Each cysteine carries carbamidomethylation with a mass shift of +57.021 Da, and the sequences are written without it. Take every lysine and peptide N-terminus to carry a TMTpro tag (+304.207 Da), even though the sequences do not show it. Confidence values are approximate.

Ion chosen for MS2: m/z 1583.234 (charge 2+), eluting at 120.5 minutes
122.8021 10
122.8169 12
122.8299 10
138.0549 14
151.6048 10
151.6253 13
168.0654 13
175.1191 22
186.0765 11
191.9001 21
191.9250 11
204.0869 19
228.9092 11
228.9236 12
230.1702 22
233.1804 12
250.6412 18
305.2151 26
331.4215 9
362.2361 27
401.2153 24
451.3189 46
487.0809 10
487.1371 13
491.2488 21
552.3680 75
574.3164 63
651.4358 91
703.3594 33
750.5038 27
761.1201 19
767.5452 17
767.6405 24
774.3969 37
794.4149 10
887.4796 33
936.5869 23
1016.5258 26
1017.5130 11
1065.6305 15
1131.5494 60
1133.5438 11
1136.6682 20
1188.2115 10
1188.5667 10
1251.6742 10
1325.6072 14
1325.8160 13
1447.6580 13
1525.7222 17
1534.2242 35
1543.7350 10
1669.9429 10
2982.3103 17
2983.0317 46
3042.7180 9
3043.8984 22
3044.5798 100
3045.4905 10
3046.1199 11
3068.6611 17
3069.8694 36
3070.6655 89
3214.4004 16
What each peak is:
451.3189,y1
552.3680,y2
651.4358,y3
750.5038,y4
936.5869,y5
1065.6305,y6
1136.6682,y7
362.2361,b1
574.3164,b3
703.3594,b4
774.3969,b5
887.4796,b6
1016.5258,b7
1131.5494,b8
1188.5667,b9
1534.2242,prec-H3PO4++
305.2151,whole tag
Assignment: GPDEAIEDGEEGS(ph)EDDAEWVVTK, 0.90
Calculated mass: 3164.4208 Da; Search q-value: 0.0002; Species: Mus musculus; Order taken from the database: P2-D3, E10-D16

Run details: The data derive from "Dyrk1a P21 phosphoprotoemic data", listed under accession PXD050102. Species of origin: Mus musculus. Proteolytic enzyme: trypsin. The spectra come from Orbitrap Fusion, and fragmentation was by HCD.